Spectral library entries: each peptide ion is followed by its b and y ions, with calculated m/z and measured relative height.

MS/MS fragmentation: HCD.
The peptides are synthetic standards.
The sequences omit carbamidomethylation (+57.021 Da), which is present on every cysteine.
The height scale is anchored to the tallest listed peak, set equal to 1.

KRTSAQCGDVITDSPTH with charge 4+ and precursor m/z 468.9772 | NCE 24
BEGIN PEAKS
[156.077, 0.06] "y_1"
[221.108, 0.01] "y_4^2"
[257.124, 0.01] "y_2"
[329.146, 0.08] "y_6^2"
[354.177, 0.09] "y_3"
[385.688, 0.01] "y_7^2"
[439.891, 0.07] "b_12^3"
[441.209, 0.14] "y_4"
[502.733, 0.33] "b_9^2"
[552.267, 1.00] "b_10^2"
[556.236, 0.20] "y_5"
[608.809, 0.26] "b_11^2"
[657.284, 0.37] "y_6"
[716.846, 0.02] "b_13^2"
[770.368, 0.01] "y_7"
[1004.458, 0.01] "b_9"
END PEAKS

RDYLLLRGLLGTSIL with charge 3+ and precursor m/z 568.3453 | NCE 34
BEGIN PEAKS
[132.102, 0.26] "y_1"
[245.186, 0.06] "y_2"
[272.135, 0.06] "b_2"
[465.780, 0.03] "b_7^2"
[494.290, 0.02] "b_8^2"
[548.283, 0.02] "b_4"
[550.832, 0.14] "b_9^2"
[607.374, 0.15] "b_10^2"
[635.885, 0.17] "b_11^2"
[661.367, 0.02] "b_5"
[686.409, 0.17] "b_12^2"
[729.925, 1.00] "b_13^2"
[773.477, 0.09] "y_8"
[786.467, 0.15] "b_14^2"
END PEAKS

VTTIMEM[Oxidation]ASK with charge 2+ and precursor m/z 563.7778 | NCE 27
BEGIN PEAKS
[147.113, 0.06] "y_1"
[201.123, 0.45] "b_2"
[234.145, 0.05] "y_2"
[302.171, 0.06] "b_3"
[305.182, 0.04] "y_3"
[356.654, 0.02] "y_6^2"
[413.196, 0.06] "y_7^2"
[415.255, 0.04] "b_4"
[452.217, 0.08] "y_4"
[463.720, 0.11] "y_8^2"
[514.244, 0.07] "y_9^2"
[581.260, 0.24] "y_5"
[712.300, 1.00] "y_6"
[825.384, 0.43] "y_7"
[926.432, 0.97] "y_8"
[1027.480, 0.23] "y_9"
END PEAKS